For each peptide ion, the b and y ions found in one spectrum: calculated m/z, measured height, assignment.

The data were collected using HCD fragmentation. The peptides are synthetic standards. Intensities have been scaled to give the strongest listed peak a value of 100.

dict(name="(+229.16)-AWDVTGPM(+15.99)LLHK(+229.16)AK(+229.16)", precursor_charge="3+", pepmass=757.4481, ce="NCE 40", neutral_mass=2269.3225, peak_list={301.2073: (52, "b1+"), 376.2757: (51, "y1+"), 402.7890: (12, "y3++"), 447.3128: (42, "y2+"), 471.3185: (25, "y4++"), 487.2866: (16, "b2+"), 527.8605: (13, "y5++"), 584.4025: (8, "y6++"), 602.3136: (100, "b3+"), 701.3820: (29, "b4+"), 706.4466: (2, "y8++"), 802.4297: (24, "b5+"), 804.5707: (27, "y3+"), 859.4511: (40, "b6+"), 941.6296: (35, "y4+"), 956.5039: (5, "b7+"), 1054.7137: (13, "y5+"), 1103.5393: (4, "b8+"), 1167.7977: (4, "y6+"), 1216.6234: (3, "b9+"), 1895.0614: (2, "b13+")})

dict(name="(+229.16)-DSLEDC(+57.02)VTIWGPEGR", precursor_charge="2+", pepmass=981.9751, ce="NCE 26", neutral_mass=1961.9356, peak_list={175.1190: (13, "y1+"), 232.1404: (28, "y2+"), 345.1971: (50, "b1+"), 432.2292: (16, "b2+"), 458.2358: (12, "y4+"), 515.2573: (38, "y5+"), 545.3132: (15, "b3+"), 674.3558: (30, "b4+"), 701.3365: (37, "y6+"), 789.3828: (100, "b5+"), 915.4683: (27, "y8+"), 1048.4818: (25, "b7+"), 1149.5295: (21, "b8+"), 1174.5674: (95, "y10+"), 1262.6135: (34, "b9+"), 1289.5942: (22, "y11+"), 1418.6368: (14, "y12+"), 1448.6929: (22, "b10+"), 1505.7144: (17, "b11+"), 1531.7209: (11, "y13+"), 1618.7529: (29, "y14+"), 1731.8097: (10, "b13+")})

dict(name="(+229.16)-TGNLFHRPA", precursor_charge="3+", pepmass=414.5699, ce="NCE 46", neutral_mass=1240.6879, peak_list={187.1077: (26, "y2+"), 240.6375: (12, "y4++"), 331.2179: (41, "b1+"), 343.2088: (21, "y3+"), 388.2393: (74, "b2+"), 480.2677: (30, "y4+"), 502.2823: (100, "b3+"), 615.3663: (4, "b4+"), 627.3362: (9, "y5+")})

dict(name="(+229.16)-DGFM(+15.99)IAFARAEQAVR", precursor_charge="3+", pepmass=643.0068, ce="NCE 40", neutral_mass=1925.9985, peak_list={175.1190: (100, "y1+"), 274.1874: (4, "y2+"), 345.1971: (18, "b1+"), 402.2186: (16, "b2+"), 415.2356: (2, "y7++"), 450.7541: (4, "y8++"), 473.2831: (21, "y4+"), 524.2883: (5, "y9++"), 549.2870: (40, "b3+"), 559.8069: (7, "y10++"), 602.3256: (10, "y5+"), 616.3489: (11, "y11++"), 663.3473: (2, "b10++"), 673.3628: (25, "y6+"), 727.8686: (2, "b11++"), 791.8979: (4, "b12++"), 809.4065: (4, "b5+"), 827.4164: (1, "b13++"), 880.4436: (2, "b6+"), 1047.5695: (1, "y9+")})

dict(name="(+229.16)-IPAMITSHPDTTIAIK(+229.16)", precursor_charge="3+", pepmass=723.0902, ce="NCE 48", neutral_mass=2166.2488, peak_list={343.2543: (100, "b1+"), 376.2757: (74, "y1+"), 440.3070: (7, "b2+"), 489.3598: (32, "y2+"), 511.3441: (53, "b3+"), 560.3969: (49, "y3+"), 642.3846: (68, "b4+"), 673.4810: (12, "y4+"), 697.3710: (3, "b11++"), 755.4687: (19, "b5+"), 774.5287: (7, "y5+"), 856.5164: (15, "b6+"), 875.5764: (7, "y6+"), 943.5484: (6, "b7+"), 990.6033: (4, "y7+"), 1087.6560: (4, "y8+")})

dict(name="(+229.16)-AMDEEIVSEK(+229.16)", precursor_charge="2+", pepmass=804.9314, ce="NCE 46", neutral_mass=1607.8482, peak_list={301.2073: (60, "b1+"), 376.2757: (26, "y1+"), 432.2478: (21, "b2+"), 505.3183: (8, "y2+"), 547.2748: (100, "b3+"), 592.3503: (19, "y3+"), 676.3173: (49, "b4+"), 691.4188: (6, "y4+"), 804.5028: (2, "y5+"), 805.3599: (65, "b5+"), 918.4440: (9, "b6+"), 1017.5124: (1, "b7+")})

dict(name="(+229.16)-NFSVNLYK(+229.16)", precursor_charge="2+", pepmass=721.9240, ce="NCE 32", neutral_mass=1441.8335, peak_list={344.2131: (95, "b1+"), 376.2757: (100, "y1+"), 491.2816: (61, "b2+"), 539.3391: (93, "y2+"), 550.3211: (14, "y7++"), 578.3136: (84, "b3+"), 652.4232: (39, "y3+"), 677.3820: (48, "b4+"), 766.4661: (82, "y4+"), 791.4249: (89, "b5+"), 865.5345: (34, "y5+"), 904.5090: (75, "b6+"), 952.5665: (64, "y6+"), 1067.5723: (39, "b7+"), 1099.6349: (48, "y7+")})

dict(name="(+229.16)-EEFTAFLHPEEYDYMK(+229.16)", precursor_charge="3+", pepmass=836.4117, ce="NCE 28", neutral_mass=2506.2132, peak_list={376.2757: (43, "y1+"), 507.3162: (15, "y2+"), 602.8137: (68, "b8++"), 652.3075: (75, "y8++"), 670.3796: (26, "y3+"), 715.8613: (10, "b10++"), 720.8370: (23, "y9++"), 780.3826: (33, "b11++"), 785.4065: (23, "y4+"), 807.4086: (24, "b5+"), 861.9142: (8, "b12++"), 919.4277: (32, "b13++"), 948.4698: (18, "y5+"), 954.4770: (62, "b6+"), 1067.5610: (95, "b7+"), 1077.5125: (15, "y6+"), 1204.6200: (30, "b8+"), 1206.5551: (10, "y7+"), 1303.6078: (100, "y8+")})

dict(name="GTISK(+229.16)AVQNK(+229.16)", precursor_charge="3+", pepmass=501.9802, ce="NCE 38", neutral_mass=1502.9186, peak_list={159.0764: (7, "b2+"), 358.7289: (2, "b5++"), 359.1925: (3, "b4+"), 376.2757: (39, "y1+"), 490.3187: (47, "y2+"), 573.3740: (15, "y6++"), 616.8900: (31, "y7++"), 618.3773: (100, "y3+"), 673.4320: (9, "y8++"), 716.4504: (9, "b5+"), 717.4457: (21, "y4+"), 787.4875: (19, "b6+"), 788.4828: (21, "y5+")})

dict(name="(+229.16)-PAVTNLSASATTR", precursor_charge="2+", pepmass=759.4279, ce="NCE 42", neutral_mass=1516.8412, peak_list={175.1190: (69, "y1+"), 276.1666: (14, "y2+"), 327.2230: (6, "b1+"), 377.2143: (8, "y3+"), 398.2601: (100, "b2+"), 448.2514: (14, "y4+"), 497.3285: (56, "b3+"), 535.2834: (10, "y5+"), 598.3762: (21, "b4+"), 606.3206: (10, "y6+"), 693.3526: (13, "y7+"), 712.4191: (53, "b5+"), 806.4366: (10, "y8+"), 825.5032: (17, "b6+"), 912.5352: (13, "b7+"), 920.4796: (11, "y9+"), 983.5723: (5, "b8+"), 1021.5273: (21, "y10+"), 1070.6044: (5, "b9+"), 1120.5957: (9, "y11+"), 1141.6415: (1, "b10+"), 1191.6328: (10, "y12+")})

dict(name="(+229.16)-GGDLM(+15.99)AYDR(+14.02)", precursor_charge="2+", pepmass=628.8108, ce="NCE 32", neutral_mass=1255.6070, peak_list={189.1346: (100, "y1+"), 287.1917: (4, "b1+"), 304.1616: (4, "y2+"), 344.2131: (2, "b2+"), 459.2401: (59, "b3+"), 467.2249: (3, "y3+"), 538.2620: (6, "y4+"), 572.3242: (13, "b4+"), 719.3596: (7, "b5+"), 790.3967: (11, "b6+"), 798.3815: (14, "y6+"), 953.4600: (5, "b7+"), 1068.4869: (18, "b8+")})

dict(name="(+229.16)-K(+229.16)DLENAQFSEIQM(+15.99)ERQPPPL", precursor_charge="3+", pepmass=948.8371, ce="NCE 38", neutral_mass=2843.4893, peak_list={132.1019: (1, "y1+"), 229.1547: (63, "y2+"), 294.2177: (4, "b1++"), 326.2074: (96, "y3+"), 351.7312: (100, "b2++"), 408.2732: (15, "b3++"), 423.2602: (60, "y4+"), 472.7945: (42, "b4++"), 529.8160: (84, "b5++"), 565.3345: (62, "b6++"), 587.4281: (13, "b1+"), 629.3638: (91, "b7++"), 702.4550: (28, "b2+"), 702.8980: (21, "b8++"), 707.4199: (10, "y6+"), 746.4140: (14, "b9++"), 810.9353: (18, "b10++"), 815.5391: (5, "b3+"), 836.4625: (8, "y7+"), 867.4774: (5, "b11++"), 931.5067: (2, "b12++"), 944.5817: (10, "b4+"), 1058.6246: (16, "b5+"), 1111.5564: (3, "y9+"), 1129.6617: (10, "b6+"), 1224.6405: (2, "y10+"), 1257.7203: (8, "b7+")})

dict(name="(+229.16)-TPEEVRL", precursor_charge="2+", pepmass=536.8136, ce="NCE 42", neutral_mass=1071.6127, peak_list={132.1019: (10, "y1+"), 288.2030: (10, "y2+"), 331.2179: (83, "b1+"), 387.2714: (69, "y3+"), 428.2707: (4, "b2+"), 471.2663: (12, "b6++"), 516.3140: (18, "y4+"), 557.3132: (49, "b3+"), 645.3566: (8, "y5+"), 686.3558: (100, "b4+"), 742.4094: (45, "y6+"), 785.4243: (16, "b5+")})

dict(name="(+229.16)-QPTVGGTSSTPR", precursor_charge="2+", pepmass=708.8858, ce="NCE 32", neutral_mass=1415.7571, peak_list={358.2288: (90, "b1+"), 530.2751: (5, "y11++"), 655.3976: (5, "b4+"), 762.3741: (10, "y8+"), 1059.5430: (100, "y11+"), 1145.6000: (10, "b10+")})